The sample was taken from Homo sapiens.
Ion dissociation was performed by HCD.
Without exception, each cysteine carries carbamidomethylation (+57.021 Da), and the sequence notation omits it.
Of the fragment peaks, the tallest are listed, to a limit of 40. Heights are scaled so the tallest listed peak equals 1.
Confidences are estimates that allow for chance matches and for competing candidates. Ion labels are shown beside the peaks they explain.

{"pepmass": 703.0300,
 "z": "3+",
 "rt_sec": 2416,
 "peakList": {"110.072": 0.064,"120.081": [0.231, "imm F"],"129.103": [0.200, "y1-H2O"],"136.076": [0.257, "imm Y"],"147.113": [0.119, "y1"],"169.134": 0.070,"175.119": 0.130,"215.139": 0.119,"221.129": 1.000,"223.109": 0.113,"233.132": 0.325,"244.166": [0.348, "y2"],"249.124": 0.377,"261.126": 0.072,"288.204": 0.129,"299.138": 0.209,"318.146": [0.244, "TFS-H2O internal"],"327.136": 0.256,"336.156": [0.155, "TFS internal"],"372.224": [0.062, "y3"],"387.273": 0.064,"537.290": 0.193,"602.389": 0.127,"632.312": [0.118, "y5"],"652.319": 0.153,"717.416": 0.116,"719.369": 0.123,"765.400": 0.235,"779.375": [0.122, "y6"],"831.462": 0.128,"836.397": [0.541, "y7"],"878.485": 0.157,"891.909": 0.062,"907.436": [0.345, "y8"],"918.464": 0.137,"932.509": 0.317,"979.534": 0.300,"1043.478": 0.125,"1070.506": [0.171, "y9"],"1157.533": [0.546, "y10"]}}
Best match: AGVAFKKTFSYAGFEMQPK (confidence 99%)
Molecular formula: C99H147N23O26S | Calculated mass: 2106.0608 Da | Precursor mass error: +3.5 ppm | Backbone bonds with an ion: 9 of 18